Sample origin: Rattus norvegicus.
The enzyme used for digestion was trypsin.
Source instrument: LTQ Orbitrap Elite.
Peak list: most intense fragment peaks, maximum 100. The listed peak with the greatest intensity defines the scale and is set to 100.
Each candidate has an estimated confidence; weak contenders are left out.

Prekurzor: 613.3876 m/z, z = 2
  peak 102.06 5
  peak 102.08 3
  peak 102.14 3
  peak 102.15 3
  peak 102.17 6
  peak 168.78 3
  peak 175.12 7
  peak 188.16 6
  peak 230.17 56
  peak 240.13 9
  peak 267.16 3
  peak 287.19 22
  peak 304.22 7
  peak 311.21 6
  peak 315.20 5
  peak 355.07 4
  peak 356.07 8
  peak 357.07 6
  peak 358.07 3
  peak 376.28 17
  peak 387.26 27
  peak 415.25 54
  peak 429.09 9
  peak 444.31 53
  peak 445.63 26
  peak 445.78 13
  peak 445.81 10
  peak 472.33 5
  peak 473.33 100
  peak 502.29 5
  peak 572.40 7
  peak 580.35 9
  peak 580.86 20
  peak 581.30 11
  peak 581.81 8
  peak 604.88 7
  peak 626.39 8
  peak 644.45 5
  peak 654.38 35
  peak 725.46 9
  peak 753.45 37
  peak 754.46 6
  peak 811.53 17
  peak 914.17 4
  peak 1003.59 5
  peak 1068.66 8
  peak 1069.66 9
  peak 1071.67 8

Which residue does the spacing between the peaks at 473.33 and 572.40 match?
A difference of 99.07 is observed; it matches valine (V), residue mass 99.07.

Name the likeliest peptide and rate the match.
[+229.1629]-GQPAAVPK[+229.1629]
How sure: 99%

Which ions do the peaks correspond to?
- tag ion, 230.17
- int. PAA, 240.13
- b1, 287.19
- y1, 376.28
- a2, 387.26
- b2, 415.25
- y2, 473.33
- y3, 572.40
- b5, 654.38
- b6, 753.45
- y6, 811.53